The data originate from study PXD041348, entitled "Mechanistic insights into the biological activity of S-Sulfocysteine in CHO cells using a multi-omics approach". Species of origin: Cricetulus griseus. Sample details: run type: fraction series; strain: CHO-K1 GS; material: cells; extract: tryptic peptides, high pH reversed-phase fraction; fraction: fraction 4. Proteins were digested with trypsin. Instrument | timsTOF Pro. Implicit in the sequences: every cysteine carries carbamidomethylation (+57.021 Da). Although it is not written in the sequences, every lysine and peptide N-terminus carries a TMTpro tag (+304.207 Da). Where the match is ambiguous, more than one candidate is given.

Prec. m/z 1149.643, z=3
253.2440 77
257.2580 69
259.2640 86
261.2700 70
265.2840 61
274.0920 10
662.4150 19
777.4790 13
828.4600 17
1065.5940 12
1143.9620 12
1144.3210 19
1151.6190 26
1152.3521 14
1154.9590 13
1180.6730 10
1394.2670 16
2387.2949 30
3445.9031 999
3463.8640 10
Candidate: QKVEGSESTTPFNLFIGNLNPNK
Reliability: low, 60%
Not ruled out: anything else (low, 40%)
Measured neutral mass: 3445.907 Da
Peak assignments: 2387.2949 (b16) | 662.4150 (y3) | 828.4600 (b10^2) | 1143.9620 (parent-NH3^3)